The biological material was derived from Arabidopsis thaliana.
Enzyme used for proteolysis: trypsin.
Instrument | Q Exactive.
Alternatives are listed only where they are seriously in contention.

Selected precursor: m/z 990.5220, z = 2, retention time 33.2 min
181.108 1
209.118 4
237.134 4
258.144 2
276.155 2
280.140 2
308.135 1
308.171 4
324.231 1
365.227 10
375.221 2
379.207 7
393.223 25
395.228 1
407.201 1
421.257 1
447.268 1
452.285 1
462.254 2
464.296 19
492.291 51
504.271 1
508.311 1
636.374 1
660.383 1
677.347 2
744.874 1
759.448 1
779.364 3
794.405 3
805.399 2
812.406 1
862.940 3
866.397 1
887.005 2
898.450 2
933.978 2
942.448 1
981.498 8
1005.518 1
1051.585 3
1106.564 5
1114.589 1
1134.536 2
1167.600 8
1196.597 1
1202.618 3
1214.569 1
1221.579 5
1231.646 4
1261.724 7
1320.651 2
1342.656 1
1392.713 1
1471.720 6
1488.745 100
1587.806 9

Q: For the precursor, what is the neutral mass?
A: Computed: 1979.029 Da. Method: (m/z − 1.00728) × 2.

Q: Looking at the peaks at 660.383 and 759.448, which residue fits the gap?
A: That is a gap of 99.065, so it matches valine (V) (residue mass 99.068).

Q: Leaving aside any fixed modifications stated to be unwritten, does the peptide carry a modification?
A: The answer is no.

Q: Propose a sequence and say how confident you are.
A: IAAHVPAVDTSLQTNSVEK
Probability correct: 99%

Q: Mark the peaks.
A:
237.134 internal HV
258.144 y(2)-H2O
276.155 y(2)
280.140 internal AAH
308.171 internal AHV
365.227 a(4)
375.221 y(3)
379.207 internal AAHV
393.223 b(4)
462.254 y(4)
464.296 a(5)
492.291 b(5)
660.383 b(7)
677.347 y(6)
744.874 y(14)^2
759.448 b(8)
794.405 y(15)^2
805.399 y(7)
862.940 y(16)^2
898.450 y(17)^2
933.978 y(18)^2
1005.518 y(9)
1106.564 y(10)
1221.579 y(11)
1320.651 y(12)
1471.720 y(14)-NH3
1488.745 y(14)
1587.806 y(15)

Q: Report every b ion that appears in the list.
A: b4, b5, b7 and b8.

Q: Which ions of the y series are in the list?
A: y2, y3, y4, y6, y7, y9, y10, y11, y12, y14, y15, y16, y17 and y18.